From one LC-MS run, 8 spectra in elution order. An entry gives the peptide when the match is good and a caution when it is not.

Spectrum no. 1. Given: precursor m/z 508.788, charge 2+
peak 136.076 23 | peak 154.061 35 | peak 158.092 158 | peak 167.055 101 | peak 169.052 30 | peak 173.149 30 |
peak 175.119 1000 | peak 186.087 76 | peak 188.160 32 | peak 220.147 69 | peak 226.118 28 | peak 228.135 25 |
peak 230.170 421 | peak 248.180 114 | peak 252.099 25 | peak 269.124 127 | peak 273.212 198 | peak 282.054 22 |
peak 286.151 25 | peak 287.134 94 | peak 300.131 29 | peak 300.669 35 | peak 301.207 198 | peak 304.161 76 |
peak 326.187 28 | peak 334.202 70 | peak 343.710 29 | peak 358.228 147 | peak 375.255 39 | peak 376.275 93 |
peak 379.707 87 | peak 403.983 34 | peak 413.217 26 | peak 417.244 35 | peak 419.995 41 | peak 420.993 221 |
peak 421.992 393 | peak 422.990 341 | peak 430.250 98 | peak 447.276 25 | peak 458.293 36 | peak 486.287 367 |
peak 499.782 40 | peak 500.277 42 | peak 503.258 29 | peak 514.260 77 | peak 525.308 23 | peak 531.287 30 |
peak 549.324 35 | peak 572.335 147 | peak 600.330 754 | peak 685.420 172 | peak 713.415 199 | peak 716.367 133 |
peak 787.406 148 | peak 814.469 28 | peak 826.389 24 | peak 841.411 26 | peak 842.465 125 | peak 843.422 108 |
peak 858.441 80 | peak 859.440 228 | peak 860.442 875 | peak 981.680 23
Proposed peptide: (tmt)-AGQNIER (confidence 0.99)
Mods: a TMT 6/10/11-plex tag on the N-terminus; Chemical formula: C39[13C]4H74N13[15N]O14; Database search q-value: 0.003
Fragment assignments: 158.092 is y1-NH3 | 175.119 is y1 | 186.087 is internal GQ | 228.135 is internal NI | 230.170 is tag ion | 273.212 is a1 | 286.151 is y2-H2O | 287.134 is y2-NH3 | 300.131 is internal GQN | 301.207 is b1 | 304.161 is y2 | 358.228 is b2 | 413.217 is internal GQNI | 417.244 is y3 | 458.293 is a3 | 486.287 is b3 | 499.782 is precursor-H2O 2+ | 500.277 is precursor-NH3 2+ | 514.260 is y4-NH3 | 531.287 is y4 | 572.335 is a4 | 600.330 is b4 | 685.420 is a5 | 713.415 is b5 | 716.367 is y6

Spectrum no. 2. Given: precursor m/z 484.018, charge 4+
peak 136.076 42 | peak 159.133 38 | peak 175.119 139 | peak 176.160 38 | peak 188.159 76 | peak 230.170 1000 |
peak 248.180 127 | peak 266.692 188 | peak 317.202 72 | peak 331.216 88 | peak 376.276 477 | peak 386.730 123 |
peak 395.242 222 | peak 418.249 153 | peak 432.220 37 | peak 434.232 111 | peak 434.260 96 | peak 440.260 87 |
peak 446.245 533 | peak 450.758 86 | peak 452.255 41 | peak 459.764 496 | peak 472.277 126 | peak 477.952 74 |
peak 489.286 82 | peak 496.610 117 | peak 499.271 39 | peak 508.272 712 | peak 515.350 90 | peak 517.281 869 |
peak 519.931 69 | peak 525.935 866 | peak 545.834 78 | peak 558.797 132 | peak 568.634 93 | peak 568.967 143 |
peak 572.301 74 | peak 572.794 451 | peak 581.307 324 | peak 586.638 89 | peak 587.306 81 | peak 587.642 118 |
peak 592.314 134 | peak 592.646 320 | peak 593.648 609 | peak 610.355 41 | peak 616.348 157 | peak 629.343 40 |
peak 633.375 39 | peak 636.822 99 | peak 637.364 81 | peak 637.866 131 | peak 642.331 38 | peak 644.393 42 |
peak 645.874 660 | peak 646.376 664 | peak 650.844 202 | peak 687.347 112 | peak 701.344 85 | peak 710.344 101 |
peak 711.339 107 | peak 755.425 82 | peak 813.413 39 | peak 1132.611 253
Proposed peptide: (tmt)-SEAVRQDEQQ(deam)RK(tmt) (confidence 0.99)
Mods: a TMT 6/10/11-plex tag on the N-terminus, deamidation on Q10 and a TMT 6/10/11-plex tag on K12; Chemical formula: C74[13C]8H139N23[15N]2O28; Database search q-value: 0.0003
Fragment assignments: 230.170 is tag ion | 266.692 is y2 2+ | 317.202 is b1 | 331.216 is y3 2+ | 376.276 is y1 | 386.730 is b5 2+ | 395.242 is y4 2+ | 418.249 is a2 | 446.245 is b2 | 450.758 is b6 2+ | 459.764 is y5 2+ | 489.286 is a3 | 496.610 is y10 3+ | 499.271 is b3-H2O | 508.272 is b7 2+ | 515.350 is y2-NH3 | 517.281 is b3 | 519.931 is b11 3+ | 572.301 is y7-H2O 2+ | 572.794 is b8 2+ | 581.307 is y7 2+ | 616.348 is b4 | 636.822 is b9 2+ | 644.393 is y3-NH3 | 650.844 is y8-NH3 2+ | 701.344 is b10 2+ | 755.425 is b5-NH3

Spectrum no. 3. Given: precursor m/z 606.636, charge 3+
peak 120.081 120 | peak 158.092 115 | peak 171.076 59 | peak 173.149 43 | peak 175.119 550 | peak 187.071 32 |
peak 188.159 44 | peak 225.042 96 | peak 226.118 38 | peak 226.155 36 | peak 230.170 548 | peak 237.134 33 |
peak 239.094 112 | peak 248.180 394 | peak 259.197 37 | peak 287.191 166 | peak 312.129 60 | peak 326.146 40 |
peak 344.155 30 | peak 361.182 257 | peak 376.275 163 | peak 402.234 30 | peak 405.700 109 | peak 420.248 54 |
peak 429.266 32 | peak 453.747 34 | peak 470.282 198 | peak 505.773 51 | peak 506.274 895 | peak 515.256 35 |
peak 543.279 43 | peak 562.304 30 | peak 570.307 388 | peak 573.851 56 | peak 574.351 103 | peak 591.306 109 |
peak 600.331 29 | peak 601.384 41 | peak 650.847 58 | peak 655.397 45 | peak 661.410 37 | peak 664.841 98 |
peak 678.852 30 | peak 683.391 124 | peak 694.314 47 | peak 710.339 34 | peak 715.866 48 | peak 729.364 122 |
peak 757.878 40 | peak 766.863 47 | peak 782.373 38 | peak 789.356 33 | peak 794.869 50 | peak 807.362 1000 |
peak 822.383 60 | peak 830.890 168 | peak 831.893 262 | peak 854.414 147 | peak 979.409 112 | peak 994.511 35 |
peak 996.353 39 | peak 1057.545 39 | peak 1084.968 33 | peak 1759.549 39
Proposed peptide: (tmt)-GP(ox)P(ox)GLRGDP(ox)GFEGER (confidence 0.75) or other (confidence 0.25)
Fragment assignments: 120.081 is imm. F | 158.092 is y1-NH3 | 171.076 is internal P(ox)G | 175.119 is y1 | 187.071 is internal EG | 230.170 is tag ion | 259.197 is a1 | 287.191 is b1 | 344.155 is y3-NH3 | 361.182 is y3 | 420.248 is b6 2+ | 506.274 is b8 2+ | 570.307 is b4 | 591.306 is b10 2+ | 655.397 is a5 | 664.841 is b11 2+ | 683.391 is b5 | 694.314 is y6 | 729.364 is b12 2+ | 757.878 is b13 2+ | 789.356 is y7-H2O | 807.362 is y7 | 979.409 is y9 | 994.511 is b8-NH3

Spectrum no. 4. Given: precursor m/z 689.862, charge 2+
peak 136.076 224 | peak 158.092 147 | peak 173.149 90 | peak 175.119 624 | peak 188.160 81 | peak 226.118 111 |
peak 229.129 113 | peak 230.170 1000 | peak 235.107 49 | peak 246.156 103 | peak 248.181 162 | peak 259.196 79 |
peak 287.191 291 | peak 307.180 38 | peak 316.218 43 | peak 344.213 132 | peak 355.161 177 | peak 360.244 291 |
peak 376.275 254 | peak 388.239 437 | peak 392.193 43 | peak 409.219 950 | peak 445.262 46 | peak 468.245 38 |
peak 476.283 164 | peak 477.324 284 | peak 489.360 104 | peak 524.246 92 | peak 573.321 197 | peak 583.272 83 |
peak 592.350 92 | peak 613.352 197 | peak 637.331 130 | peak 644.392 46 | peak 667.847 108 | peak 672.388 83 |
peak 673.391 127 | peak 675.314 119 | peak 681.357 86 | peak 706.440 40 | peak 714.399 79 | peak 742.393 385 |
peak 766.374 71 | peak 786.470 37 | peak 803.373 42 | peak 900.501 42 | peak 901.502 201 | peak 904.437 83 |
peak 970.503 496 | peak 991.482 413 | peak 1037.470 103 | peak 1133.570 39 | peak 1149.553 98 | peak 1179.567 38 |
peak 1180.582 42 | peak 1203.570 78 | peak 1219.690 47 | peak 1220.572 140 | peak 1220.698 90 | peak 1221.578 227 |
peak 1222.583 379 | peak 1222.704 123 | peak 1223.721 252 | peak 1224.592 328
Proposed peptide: (tmt)-GTPQQ(deam)IDYAR (confidence 0.99)
Mods: a TMT 6/10/11-plex tag on the N-terminus and deamidation on Q5; Chemical formula: C57[13C]4H96N15[15N]O20; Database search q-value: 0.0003
Fragment assignments: 136.076 is imm. Y | 158.092 is y1-NH3 | 175.119 is y1 | 226.118 is internal PQ | 229.129 is y2-NH3 | 230.170 is tag ion | 235.107 is internal YA | 246.156 is y2 | 259.196 is a1 | 287.191 is b1 | 355.161 is internal PQQ(deam) | 360.244 is a2 | 388.239 is b2 | 392.193 is y3-NH3 | 409.219 is y3 | 468.245 is internal PQQ(deam)I | 524.246 is y4 | 583.272 is internal PQQ(deam)ID | 613.352 is b4 | 637.331 is y5 | 714.399 is a5 | 742.393 is b5 | 766.374 is y6 | 970.503 is b7 | 991.482 is y8 | 1133.570 is b8

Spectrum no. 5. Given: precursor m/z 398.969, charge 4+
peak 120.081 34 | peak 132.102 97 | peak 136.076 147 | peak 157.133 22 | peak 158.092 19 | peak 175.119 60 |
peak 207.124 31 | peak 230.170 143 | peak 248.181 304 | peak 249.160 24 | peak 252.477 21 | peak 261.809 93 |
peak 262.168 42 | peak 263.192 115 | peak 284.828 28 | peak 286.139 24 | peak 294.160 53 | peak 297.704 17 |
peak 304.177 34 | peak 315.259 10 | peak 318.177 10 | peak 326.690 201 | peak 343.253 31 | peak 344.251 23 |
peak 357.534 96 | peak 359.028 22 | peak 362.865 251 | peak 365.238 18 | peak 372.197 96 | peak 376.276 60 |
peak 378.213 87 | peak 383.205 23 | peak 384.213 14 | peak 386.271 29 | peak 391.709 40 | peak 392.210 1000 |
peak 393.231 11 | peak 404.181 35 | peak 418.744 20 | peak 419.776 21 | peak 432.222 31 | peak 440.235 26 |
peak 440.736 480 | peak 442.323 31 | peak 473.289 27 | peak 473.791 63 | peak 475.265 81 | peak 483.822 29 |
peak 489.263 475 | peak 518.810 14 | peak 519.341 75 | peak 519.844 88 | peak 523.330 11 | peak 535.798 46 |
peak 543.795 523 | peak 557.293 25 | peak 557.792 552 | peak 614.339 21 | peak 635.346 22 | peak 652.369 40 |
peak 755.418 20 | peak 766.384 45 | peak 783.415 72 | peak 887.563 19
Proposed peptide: (tmt)-RHEMPPHIYAI (confidence 0.99)
Mods: a TMT 6/10/11-plex tag on the N-terminus; Chemical formula: C70[13C]4H114N19[15N]O17S; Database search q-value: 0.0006
Fragment assignments: 132.102 is y1 | 136.076 is imm. Y | 230.170 is tag ion | 261.809 is b4 3+ | 262.168 is b2 2+ | 294.160 is b5 3+ | 318.177 is b3-NH3 2+ | 326.690 is b3 2+ | 372.197 is b7 3+ | 383.205 is b4-H2O 2+ | 386.271 is b1 | 392.210 is b4 2+ | 432.222 is b5-NH3 2+ | 440.736 is b5 2+ | 489.263 is b6 2+ | 523.330 is b2 | 557.792 is b7 2+ | 614.339 is b8 2+ | 635.346 is b3-NH3 | 652.369 is b3 | 755.418 is a4 | 766.384 is b4-NH3 | 783.415 is b4

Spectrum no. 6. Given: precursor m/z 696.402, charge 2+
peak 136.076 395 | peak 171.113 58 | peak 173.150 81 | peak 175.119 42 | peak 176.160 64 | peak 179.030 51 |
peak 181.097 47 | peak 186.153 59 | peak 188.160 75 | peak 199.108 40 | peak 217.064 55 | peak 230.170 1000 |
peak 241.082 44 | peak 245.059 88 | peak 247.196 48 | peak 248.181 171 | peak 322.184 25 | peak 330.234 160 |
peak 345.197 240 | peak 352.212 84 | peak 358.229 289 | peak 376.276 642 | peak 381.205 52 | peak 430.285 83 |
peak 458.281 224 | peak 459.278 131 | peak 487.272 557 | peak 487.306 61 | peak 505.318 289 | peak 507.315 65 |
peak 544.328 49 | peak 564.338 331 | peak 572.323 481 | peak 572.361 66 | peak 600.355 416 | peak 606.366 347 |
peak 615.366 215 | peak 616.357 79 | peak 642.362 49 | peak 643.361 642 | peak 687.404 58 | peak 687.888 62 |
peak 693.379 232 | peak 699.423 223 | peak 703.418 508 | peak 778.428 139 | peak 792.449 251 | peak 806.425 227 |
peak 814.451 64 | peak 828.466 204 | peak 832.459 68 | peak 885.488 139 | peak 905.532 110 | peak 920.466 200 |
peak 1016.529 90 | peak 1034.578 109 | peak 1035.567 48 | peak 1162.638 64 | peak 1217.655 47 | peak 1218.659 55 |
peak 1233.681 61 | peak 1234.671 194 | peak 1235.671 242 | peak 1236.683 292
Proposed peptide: (tmt)-QEIVEGMK(tmt) (confidence 0.99)
Mods: a TMT 6/10/11-plex tag on the N-terminus and a TMT 6/10/11-plex tag on K8; Chemical formula: C55[13C]8H108N12[15N]2O18S; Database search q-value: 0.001
Fragment assignments: 230.170 is tag ion | 330.234 is a1 | 358.229 is b1 | 376.276 is y1 | 459.278 is a2 | 487.272 is b2 | 507.315 is y2 | 564.338 is y3 | 572.361 is a3 | 600.355 is b3 | 687.888 is precursor-NH3 2+ | 693.379 is y4 | 699.423 is b4 | 792.449 is y5 | 828.466 is b5 | 885.488 is b6 | 905.532 is y6 | 1016.529 is b7 | 1034.578 is y7

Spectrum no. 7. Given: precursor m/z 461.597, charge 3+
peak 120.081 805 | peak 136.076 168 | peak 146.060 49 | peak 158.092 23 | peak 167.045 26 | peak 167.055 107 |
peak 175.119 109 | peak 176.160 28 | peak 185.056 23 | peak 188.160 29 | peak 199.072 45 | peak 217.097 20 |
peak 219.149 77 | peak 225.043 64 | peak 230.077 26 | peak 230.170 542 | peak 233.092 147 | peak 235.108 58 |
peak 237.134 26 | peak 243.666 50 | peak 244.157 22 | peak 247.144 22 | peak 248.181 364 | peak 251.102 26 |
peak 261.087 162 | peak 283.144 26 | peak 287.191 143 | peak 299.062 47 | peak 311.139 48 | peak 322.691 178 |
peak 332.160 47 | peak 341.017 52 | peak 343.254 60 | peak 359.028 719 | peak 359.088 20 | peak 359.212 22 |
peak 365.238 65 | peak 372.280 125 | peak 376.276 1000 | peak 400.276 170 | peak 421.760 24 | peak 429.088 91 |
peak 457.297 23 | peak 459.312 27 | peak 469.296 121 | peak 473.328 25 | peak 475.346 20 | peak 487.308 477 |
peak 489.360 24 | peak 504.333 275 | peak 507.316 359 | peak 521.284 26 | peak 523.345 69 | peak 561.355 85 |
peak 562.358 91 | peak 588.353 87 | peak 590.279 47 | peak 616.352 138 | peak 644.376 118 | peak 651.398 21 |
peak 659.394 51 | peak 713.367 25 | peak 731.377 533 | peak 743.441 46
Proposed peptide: (tmt)-GLSEDFQK(tmt) selected as M+1 (confidence 0.99)
Mods: a TMT 6/10/11-plex tag on the N-terminus and a TMT 6/10/11-plex tag on K8; Chemical formula: C56[13C]8H102N12[15N]2O19; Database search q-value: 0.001
Fragment assignments: 120.081 is imm. F | 230.170 is tag ion | 244.157 is y2-NH3 2+ | 287.191 is b1 | 372.280 is a2 | 376.276 is y1 | 400.276 is b2 | 459.312 is a3 | 469.296 is b3-H2O | 487.308 is b3 | 504.333 is y2 | 588.353 is a4 | 616.352 is b4 | 651.398 is y3 | 713.367 is b5-H2O | 731.377 is b5

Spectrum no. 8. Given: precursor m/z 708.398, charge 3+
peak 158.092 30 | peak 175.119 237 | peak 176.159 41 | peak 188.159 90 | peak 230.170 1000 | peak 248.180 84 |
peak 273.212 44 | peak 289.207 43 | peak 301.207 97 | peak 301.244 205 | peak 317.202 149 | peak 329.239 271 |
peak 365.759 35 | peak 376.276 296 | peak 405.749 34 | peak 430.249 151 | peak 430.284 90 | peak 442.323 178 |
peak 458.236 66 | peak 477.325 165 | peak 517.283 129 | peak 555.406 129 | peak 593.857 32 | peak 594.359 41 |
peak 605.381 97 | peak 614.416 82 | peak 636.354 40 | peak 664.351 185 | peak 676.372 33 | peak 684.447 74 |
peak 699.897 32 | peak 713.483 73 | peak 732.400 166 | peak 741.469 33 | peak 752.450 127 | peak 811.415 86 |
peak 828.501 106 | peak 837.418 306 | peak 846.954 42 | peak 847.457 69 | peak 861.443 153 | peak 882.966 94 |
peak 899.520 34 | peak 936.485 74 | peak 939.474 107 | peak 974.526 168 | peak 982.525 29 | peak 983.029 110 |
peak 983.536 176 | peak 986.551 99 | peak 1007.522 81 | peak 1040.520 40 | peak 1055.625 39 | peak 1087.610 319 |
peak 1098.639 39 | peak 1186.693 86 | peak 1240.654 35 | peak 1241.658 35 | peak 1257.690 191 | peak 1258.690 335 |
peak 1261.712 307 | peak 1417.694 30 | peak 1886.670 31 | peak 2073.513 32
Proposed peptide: (tmt)-SLYDEVAAQGEVVRK(tmt) selected as M+1 (confidence 0.85) or other (confidence 0.15)
Mods: a TMT 6/10/11-plex tag on the N-terminus and a TMT 6/10/11-plex tag on K15; Chemical formula: C88[13C]8H158N22[15N]2O29
Fragment assignments: 230.170 is tag ion | 289.207 is a1 | 317.202 is b1 | 365.759 is y4 2+ | 376.276 is y1 | 430.284 is b2 | 593.857 is y9 2+ | 594.359 is y9 2+ isotope | 614.416 is y3-NH3 | 713.483 is y4-NH3 | 837.418 is b5 | 846.954 is y13 2+ | 847.457 is y13 2+ isotope | 936.485 is b6 | 1007.522 is b7 | 1098.639 is y8-NH3 | 1186.693 is y9

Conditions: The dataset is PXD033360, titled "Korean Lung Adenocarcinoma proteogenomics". The sample under study is from Homo sapiens. Sample details: material: lung tissue; clinical group: never-smoker lung adenocarcinoma without EGFR or ALK alteration; extract: tryptic peptides, high-pH reversed-phase fraction, global proteome; fraction: 10. Digestion enzyme: trypsin. The mass spectrometer used was Q Exactive, with HCD as the fragmentation method.